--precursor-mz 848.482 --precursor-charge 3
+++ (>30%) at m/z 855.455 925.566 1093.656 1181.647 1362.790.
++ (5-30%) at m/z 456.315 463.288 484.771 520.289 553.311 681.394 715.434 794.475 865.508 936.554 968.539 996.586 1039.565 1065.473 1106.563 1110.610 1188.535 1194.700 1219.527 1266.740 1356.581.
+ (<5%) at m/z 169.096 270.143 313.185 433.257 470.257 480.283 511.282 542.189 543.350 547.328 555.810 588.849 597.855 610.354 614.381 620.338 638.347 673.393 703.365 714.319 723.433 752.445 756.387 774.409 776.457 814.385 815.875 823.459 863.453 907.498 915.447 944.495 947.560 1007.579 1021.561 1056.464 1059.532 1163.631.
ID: SSAPSKPTVIAAAPATPAPITASPIVK
Estimated confidence: confident
Could also be: none
Calculated monoisotopic mass: 2542.4370 Da
Cleavages seen: 14 of 26
Precursor neutral mass: 2542.424 Da
Residues the ladder does not order: S1-T8, P14-A15, P19-I20, P24-K27
Marked peaks:
169.096 internal AP
270.143 internal PAT
313.185 internal PSK
456.315 y4
463.288 y9 2+
470.257 internal PITAS
484.771 b10 2+
511.282 b11-H2O 2+
520.289 b11 2+
543.350 y5
547.328 y11 2+
555.810 b12 2+
588.849 y12-H2O 2+
597.855 y12 2+
610.354 internal PSKPTV
614.381 y6
673.393 y14-NH3 2+
715.434 y7
756.387 b8
774.409 b17 2+
855.455 b9
925.566 y9
936.554 y20-NH3 2+
968.539 b10
996.586 y10
1021.561 b11-H2O
1039.565 b11
1093.656 y11
1110.610 b12
1163.631 b13-H2O
1181.647 b13
1194.700 y12
1362.790 y14

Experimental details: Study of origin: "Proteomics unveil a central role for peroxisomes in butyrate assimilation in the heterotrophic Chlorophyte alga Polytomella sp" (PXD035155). Sample: Polytomella sp. SAG 198.80. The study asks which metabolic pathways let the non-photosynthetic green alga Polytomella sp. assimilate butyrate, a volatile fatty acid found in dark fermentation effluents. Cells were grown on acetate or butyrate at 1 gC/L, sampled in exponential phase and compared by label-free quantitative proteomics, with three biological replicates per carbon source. Conditions of this sample: strain: SAG 198.80; material: cells; medium: HAP medium with acetate (1 gC/L); time: exponential growth phase. Peptides were produced with trypsin as the protease. Instrument: Q Exactive HF.